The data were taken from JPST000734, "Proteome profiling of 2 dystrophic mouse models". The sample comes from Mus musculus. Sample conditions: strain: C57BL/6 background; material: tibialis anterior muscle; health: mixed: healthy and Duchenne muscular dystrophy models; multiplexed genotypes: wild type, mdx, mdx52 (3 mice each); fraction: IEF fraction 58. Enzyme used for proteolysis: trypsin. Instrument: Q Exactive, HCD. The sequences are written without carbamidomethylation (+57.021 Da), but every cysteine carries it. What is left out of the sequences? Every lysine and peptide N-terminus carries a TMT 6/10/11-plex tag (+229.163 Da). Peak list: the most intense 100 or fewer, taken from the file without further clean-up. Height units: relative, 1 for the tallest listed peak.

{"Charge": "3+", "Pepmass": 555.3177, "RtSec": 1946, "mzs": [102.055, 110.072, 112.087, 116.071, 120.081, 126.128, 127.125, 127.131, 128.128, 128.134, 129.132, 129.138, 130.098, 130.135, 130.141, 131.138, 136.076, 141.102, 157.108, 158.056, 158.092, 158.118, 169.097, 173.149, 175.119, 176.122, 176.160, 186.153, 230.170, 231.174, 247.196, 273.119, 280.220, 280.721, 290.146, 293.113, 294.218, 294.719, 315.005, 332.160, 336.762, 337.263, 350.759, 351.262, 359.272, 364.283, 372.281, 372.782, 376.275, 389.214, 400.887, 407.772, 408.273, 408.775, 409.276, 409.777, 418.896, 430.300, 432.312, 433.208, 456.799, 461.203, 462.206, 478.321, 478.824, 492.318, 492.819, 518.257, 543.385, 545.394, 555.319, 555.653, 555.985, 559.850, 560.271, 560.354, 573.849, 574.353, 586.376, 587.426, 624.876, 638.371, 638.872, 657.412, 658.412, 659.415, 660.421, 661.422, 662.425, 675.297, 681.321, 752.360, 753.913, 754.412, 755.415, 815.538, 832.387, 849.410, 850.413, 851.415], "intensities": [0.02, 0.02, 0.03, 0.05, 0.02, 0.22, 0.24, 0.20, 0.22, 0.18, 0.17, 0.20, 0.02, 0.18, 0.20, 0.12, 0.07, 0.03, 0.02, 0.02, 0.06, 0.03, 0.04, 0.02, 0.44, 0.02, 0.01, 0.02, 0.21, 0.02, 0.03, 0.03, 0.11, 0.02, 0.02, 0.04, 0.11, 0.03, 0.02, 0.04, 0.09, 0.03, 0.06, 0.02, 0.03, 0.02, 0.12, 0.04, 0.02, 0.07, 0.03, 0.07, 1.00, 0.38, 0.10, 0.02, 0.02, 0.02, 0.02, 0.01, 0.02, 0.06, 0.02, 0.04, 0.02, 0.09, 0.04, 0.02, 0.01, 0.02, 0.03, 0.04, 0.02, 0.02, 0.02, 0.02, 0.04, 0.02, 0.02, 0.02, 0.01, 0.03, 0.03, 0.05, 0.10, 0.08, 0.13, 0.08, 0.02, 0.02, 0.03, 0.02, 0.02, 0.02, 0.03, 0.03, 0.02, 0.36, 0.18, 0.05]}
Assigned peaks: y_1 = 175.119 | y_2 = 290.146 | y_3 = 389.214 | y_4 = 518.257 | y_5 = 681.321 | y_6 = 752.360 | y_7 = 849.410 | b_1 = 587.426 | b_1²⁺ = 294.218 | b_2²⁺ = 350.759 | b_3 = 815.538 | b_3²⁺ = 408.273 | b_4²⁺ = 456.799 | b_5²⁺ = 492.318 | b_6²⁺ = 573.849 | b_7²⁺ = 638.371 | y_1-H2O = 157.108 | y_1-NH3 = 158.092 | y_2-NH3 = 273.119 | y_5-H2O²⁺ = 332.160 | y_7-NH3 = 832.387 | p³⁺ = 555.319 | internal PA-CO = 141.102 | internal PA = 169.097 | internal YQ[Deamidated] = 293.113 | internal PAYQ[Deamidated] = 461.203 | internal PAYQ[Deamidated]V = 560.271 | internal PAYQ[Deamidated]VD = 675.297 | immonium R-NH3 = 112.087 | immonium Y = 136.076 | whole tag = 230.170 | tag reporter = 126.128 | tag reporter = 127.125 | tag reporter = 127.131 | tag reporter = 128.128 | tag reporter = 128.134 | tag reporter = 129.132 | tag reporter = 129.138 | tag reporter = 130.135 | tag reporter = 130.141 | tag reporter = 131.138 | y_1 iso1 = 176.122 | whole tag iso1 = 231.174 | b_1²⁺ iso1 = 294.719 | b_2²⁺ iso1 = 351.262 | b_3²⁺ iso1 = 408.775 | b_3²⁺ iso2 = 409.276 | b_3²⁺ iso3 = 409.777 | internal PAYQ[Deamidated] iso1 = 462.206 | b_5²⁺ iso1 = 492.819 | p³⁺ iso1 = 555.653 | p³⁺ iso2 = 555.985 | b_6²⁺ iso1 = 574.353 | b_7²⁺ iso1 = 638.872 | y_7 iso1 = 850.413 | y_7 iso2 = 851.415
Rank 1: KLDPAYQ[Deamidated]VDR - 99%
PTMs: deamidation on Q7
Formula: C69[13C]8H124N16[15N]2O22
Calculated mass: 1662.9347 Da
Error: -2.0 ppm
Bonds covered: 9 of 9
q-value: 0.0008
Protein: Myosin-binding protein C, fast-type (Mybpc2, Q5XKE0)
Protein positions: 256-265
Organism: Mus musculus
Stretches of unproven order: none